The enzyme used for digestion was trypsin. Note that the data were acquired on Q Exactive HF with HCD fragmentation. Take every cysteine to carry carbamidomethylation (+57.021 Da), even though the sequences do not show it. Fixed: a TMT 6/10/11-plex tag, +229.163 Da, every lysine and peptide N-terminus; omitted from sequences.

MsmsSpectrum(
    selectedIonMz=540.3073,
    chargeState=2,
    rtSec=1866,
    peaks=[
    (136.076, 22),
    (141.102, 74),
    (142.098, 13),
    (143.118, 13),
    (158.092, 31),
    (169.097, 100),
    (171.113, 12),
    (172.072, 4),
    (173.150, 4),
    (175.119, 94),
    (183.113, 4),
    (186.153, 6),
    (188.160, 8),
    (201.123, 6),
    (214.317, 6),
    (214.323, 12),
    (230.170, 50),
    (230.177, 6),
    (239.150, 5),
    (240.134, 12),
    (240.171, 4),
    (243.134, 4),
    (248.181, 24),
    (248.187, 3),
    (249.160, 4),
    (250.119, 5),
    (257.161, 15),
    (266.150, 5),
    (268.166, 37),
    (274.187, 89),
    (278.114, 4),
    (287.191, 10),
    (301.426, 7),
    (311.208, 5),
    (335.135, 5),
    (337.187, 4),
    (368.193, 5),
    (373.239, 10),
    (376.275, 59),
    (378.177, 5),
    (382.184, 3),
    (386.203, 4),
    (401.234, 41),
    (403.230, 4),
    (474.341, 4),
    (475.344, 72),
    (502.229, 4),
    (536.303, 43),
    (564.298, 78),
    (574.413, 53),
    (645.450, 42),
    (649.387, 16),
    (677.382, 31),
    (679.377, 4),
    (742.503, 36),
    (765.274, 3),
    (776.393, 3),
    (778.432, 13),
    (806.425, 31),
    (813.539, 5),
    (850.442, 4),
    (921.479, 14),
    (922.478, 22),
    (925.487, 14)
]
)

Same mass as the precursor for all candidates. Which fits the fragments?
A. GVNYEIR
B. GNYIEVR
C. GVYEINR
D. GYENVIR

B. Matched b and y ion counts: 2 for A, 9 for B, 3 for C and 2 for D.

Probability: 0.99
Labelled peaks: y1 at 175.12, y2 at 274.19, b3 at 564.30, cleaved tag at 230.17, a3 at 536.30, b2 at 401.23, y1-NH3 at 158.09, b4 at 677.38, b5 at 806.43, Imm-Y at 136.08, a4 at 649.39, y2-NH3 at 257.16, a5 at 778.43, b1 at 287.19, a2 at 373.24, y3-NH3 at 386.20, y3 at 403.23, y5 at 679.38, y6-NH3 at 776.39